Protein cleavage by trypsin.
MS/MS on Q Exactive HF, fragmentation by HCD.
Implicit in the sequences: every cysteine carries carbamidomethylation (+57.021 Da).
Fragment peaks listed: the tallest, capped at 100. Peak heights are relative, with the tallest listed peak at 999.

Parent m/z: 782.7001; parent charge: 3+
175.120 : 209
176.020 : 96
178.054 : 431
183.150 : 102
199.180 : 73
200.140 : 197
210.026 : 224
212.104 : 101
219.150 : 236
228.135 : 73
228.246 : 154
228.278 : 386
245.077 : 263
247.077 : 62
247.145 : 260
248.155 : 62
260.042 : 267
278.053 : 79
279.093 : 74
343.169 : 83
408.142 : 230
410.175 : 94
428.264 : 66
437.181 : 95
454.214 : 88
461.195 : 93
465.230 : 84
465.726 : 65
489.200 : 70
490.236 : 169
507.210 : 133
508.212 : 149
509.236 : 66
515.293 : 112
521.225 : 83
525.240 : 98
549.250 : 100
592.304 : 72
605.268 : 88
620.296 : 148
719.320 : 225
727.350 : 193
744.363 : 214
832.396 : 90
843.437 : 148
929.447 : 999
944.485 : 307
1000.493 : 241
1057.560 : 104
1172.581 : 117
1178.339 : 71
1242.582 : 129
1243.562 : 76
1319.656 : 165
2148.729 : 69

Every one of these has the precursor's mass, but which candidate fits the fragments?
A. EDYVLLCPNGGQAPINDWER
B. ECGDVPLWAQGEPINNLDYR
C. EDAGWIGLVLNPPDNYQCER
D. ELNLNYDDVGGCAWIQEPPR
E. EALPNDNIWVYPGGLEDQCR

A fits best.

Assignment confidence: high
Peak identities:
y1	175.12
b2	245.08
b3	408.14
y7²⁺	465.23
b4-H2O	489.20
y3	490.24
b4	507.21
internal PNGGQA	525.24
a5	592.30
y4	605.27
b5	620.30
y5	719.32
y13²⁺	727.35
y6	832.40
y7	929.45
y8	1000.49
y11	1242.58